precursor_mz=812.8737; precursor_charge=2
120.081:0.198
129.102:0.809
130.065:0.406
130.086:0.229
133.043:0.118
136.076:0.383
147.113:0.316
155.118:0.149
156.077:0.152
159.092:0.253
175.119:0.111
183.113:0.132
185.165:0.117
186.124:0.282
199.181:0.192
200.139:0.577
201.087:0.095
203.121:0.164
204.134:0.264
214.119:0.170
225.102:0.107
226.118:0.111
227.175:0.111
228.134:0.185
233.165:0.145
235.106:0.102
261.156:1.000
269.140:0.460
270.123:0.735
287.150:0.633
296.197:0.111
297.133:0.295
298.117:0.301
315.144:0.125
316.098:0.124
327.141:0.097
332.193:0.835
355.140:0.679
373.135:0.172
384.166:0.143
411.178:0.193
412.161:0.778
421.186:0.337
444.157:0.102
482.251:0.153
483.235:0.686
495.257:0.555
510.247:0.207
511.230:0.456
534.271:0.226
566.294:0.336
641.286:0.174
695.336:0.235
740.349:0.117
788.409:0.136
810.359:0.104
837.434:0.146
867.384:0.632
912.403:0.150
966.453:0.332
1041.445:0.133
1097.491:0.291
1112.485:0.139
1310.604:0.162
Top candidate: QWGGVMVGDEAYAGGK
Confidence: high
Modified residues: none
Formula: C71H105N19O23S
Theoretical neutral mass: 1623.7351 Da
Mass error: -1.4 ppm
Intensity explained: 65%
Bonds covered: 12 of 15
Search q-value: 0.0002
Protein match: Tryptophanase (tnaA, Q73R41)
Protein's organism: Treponema denticola
Order taken from the database: Q1-W2, G3-V5
Annotated peaks: y1-H2O = 129.10; y1-NH3 = 130.09; Imm-Y = 136.08; y1 = 147.11; Imm-W = 159.09; y2-H2O = 186.12; int(EA) = 201.09; y2 = 204.13; int(GGV) = 214.12; int(AY) = 235.11; y3 = 261.16; a2 = 287.15; b2-H2O = 297.13; b2-NH3 = 298.12; b2 = 315.14; y4 = 332.19; b3-NH3 = 355.14; int(GDEA) = 373.14; b4-H2O = 411.18; b4-NH3 = 412.16; y5 = 495.26; b5-H2O = 510.25; b5-NH3 = 511.23; y6 = 566.29; b6-H2O = 641.29; y7 = 695.34; b7-H2O = 740.35; y8 = 810.36; y9 = 867.38; b9-H2O = 912.40; y10 = 966.45; b10-H2O = 1041.45; y11 = 1097.49; b11-H2O = 1112.49; y14 = 1310.60

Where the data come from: The sample was sourced from Treponema denticola ATCC 35405. Recorded for this sample: strain: ATCC 35405. Protein cleavage by trypsin. The experiment used Q Exactive as its mass spectrometer.